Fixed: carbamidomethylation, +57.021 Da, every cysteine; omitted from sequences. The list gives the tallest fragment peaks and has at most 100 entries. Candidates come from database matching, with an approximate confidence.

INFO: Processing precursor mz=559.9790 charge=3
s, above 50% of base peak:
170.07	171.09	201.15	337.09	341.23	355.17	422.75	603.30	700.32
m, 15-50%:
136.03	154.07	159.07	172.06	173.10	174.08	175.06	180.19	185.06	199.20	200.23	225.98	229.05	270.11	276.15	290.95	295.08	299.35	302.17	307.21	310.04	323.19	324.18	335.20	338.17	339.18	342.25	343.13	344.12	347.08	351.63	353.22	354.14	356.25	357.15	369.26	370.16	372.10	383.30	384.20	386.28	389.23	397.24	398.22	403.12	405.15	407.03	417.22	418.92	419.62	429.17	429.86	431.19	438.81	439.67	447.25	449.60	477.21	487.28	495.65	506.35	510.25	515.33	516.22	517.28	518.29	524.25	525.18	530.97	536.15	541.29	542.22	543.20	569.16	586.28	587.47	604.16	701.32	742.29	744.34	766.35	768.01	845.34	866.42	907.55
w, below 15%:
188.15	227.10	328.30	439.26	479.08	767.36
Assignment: IPFVQDLVYSLIDR [0.90]
Modified residues: none | Bond coverage: 5 of 13 | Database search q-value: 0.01 | From protein: Chaperone protein DnaK (dnaK, Q10XJ2) | Protein's organism: Trichodesmium erythraeum
Matched peaks: 175.06 (y(1)), 403.12 (y(3)), 603.30 (y(5)), 766.35 (y(6)), 700.32 (b(6)), 439.26 (b(4)-H2O), 136.03 (Imm-Y), 604.16 (y(5)+i), 701.32 (b(6)+i), 767.36 (y(6)+i)

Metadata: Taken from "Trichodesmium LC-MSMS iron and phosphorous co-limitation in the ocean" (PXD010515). Organism of origin: Trichodesmium erythraeum IMS101. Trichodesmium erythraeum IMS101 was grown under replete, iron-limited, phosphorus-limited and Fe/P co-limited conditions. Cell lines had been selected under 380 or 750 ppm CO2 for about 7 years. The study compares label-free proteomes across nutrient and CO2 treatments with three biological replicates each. The sample: strain: IMS101. The peptides come from proteins digested with trypsin. Spectra were acquired on Orbitrap Fusion. MS2 resolution: low (0.5 m/z tolerance).